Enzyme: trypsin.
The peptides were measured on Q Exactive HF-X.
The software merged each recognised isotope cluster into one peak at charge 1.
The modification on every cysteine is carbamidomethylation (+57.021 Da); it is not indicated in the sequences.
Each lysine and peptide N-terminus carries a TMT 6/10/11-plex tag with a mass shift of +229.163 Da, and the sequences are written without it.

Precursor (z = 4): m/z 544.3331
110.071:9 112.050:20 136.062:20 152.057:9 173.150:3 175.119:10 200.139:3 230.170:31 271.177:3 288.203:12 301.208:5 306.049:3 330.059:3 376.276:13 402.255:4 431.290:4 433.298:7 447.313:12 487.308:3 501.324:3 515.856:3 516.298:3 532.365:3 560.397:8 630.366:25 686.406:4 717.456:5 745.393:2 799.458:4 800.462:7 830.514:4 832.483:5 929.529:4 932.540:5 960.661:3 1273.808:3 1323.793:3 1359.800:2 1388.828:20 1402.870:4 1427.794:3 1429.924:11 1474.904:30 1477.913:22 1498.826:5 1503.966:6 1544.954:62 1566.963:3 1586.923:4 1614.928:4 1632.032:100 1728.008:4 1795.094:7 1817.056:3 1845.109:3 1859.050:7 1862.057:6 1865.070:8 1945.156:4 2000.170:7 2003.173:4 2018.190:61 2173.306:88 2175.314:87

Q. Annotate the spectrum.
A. [(1544.954, "y10"), (230.170, "whole tag"), (630.366, "b4"), (376.276, "y1"), (447.313, "y2"), (1429.924, "y9"), (560.397, "y3"), (1498.826, "b10-NH3"), (1728.008, "b12"), (799.458, "b11-NH3^2"), (1614.928, "b11"), (1586.923, "a11"), (402.255, "b2"), (1427.794, "b9-NH3"), (745.393, "b5")]

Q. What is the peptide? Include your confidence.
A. TALDDRKEGAVLAK
Probability correct: 0.98
Lower-ranked matches: none

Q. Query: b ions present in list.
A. b2, b4, b5, b11 and b12.

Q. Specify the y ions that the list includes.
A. y1, y2, y3, y9 and y10.

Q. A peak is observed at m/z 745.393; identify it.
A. The peak at m/z 745.393 is b5: the first 5 residues (TALDD), charge 1+.